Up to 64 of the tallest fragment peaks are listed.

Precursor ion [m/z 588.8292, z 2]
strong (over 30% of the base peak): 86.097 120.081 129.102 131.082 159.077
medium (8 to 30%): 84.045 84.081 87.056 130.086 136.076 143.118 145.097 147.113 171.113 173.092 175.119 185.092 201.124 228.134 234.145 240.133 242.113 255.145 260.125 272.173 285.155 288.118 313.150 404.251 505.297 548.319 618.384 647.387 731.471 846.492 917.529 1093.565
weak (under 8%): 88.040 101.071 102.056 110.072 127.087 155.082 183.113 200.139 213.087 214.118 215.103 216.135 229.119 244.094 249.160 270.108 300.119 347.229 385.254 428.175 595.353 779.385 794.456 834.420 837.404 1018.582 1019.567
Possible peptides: {"SATADILTGLSK": 0.99}
Calculated monoisotopic mass: 1175.6398 Da | Error: +3.5 ppm | Intensity explained: 64% | Cleavages seen: 10 of 11 | Observed mass: 1175.644 Da | Residues whose order the peaks leave open: S1-A2
Fragment matches: L/I immonium = 86.10, a2 = 131.08, y1-H2O = 129.10, b2 = 159.08, y8 = 846.49, y6 = 618.38, y5 = 505.30, K-NH3 immonium = 84.08, int. GL-CO = 143.12, b3-H2O = 242.11, int. AT-CO = 145.10, y2 = 234.15, y4 = 404.25, int. TAD = 288.12, int. AT = 173.09, b3 = 260.13, y9 = 917.53, y1 = 147.11, y7 = 731.47, int. GL = 171.11, int. LS = 201.12, y1-NH3 = 130.09, b4-H2O = 313.15, int. DI = 229.12, y10 = 1018.58, b5-H2O = 428.18, int. LS-H2O = 183.11, D immonium = 88.04, y3 = 347.23, int. TAD-H2O = 270.11, y2-H2O = 216.14, int. AT-H2O = 155.08

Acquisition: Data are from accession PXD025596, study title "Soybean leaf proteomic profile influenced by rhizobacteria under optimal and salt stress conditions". Sample organism: Glycine max. Experimental condition: material: leaf; setting: growth chamber, vermiculite; time: 28 days after planting. Cleavage enzyme: trypsin. Note that the instrument was Q Exactive HF.